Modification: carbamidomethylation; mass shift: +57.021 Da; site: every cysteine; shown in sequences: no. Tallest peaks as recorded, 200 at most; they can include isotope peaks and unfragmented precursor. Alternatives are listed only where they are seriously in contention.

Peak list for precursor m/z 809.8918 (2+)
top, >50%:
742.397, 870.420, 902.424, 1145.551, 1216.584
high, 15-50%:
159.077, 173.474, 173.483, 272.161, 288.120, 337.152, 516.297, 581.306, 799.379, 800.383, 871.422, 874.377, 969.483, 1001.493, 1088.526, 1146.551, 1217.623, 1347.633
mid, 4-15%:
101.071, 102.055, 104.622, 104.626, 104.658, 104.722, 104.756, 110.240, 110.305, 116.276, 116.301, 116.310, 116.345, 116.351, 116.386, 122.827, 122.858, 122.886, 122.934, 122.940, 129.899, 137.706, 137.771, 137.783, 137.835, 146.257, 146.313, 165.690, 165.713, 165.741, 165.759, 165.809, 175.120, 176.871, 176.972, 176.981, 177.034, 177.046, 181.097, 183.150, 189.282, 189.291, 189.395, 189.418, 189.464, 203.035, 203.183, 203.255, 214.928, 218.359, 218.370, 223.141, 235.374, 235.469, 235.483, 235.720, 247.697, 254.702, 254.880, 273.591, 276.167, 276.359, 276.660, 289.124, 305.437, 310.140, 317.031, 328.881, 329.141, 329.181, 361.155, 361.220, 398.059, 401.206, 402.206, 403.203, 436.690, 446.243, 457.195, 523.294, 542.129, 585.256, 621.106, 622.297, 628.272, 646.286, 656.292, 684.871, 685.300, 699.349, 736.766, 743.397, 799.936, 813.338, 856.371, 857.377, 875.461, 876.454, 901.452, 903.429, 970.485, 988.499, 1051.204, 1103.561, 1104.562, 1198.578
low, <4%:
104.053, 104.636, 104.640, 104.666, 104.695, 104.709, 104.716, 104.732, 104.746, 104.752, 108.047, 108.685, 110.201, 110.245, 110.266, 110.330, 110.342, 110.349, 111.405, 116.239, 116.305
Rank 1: TGIMAGSVCPEPLMR
ID confidence: firm, 99%
Other contenders: nothing close
Elemental formula: C67H115N19O21S3; Mass error: +0.8 ppm; Intensity explained: 36%; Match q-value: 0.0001; Protein: AMP-binding enzyme family protein (DVU_3065, Q726P1); Residues the ladder does not order: T1-G2, P10-E11, P12-M14
Identified fragments: 102.055 [E immonium], 104.053 [M immonium], 159.077 [b2], 175.120 [y1], 272.161 [b3], 403.203 [b4], 516.297 [y4], 699.349 [b8-H2O], 742.397 [y6], 743.397 [y6 isotope], 902.424 [y7], 903.429 [y7 isotope], 1001.493 [y8], 1088.526 [y9], 1145.551 [y10], 1146.551 [y10 isotope], 1198.578 [y11-H2O], 1216.584 [y11], 1347.633 [y12]
Another precursor seems to contribute: QPQYEPMPTEEQVASMYAATR [z=3] - 276.167 [y2], 581.306 [y5], 646.286 [b5], 799.379 [y7], 870.420 [y8], 874.377 [b7], 969.483 [y9]

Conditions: The sample material stems from Nitratidesulfovibrio vulgaris str. Hildenborough. Cell pellets freeze-thaw lysed, deoxycholate, DTT/IAA, in-solution trypsin digestion, BSA spike, C18 ziptip desalting; nanoLC C18 120-min gradient, Orbitrap Fusion positive mode, CID MS2 in ion trap, label-free. Digestion protease: trypsin. The mass spectrometer used was Orbitrap Fusion, with HCD as the fragmentation method.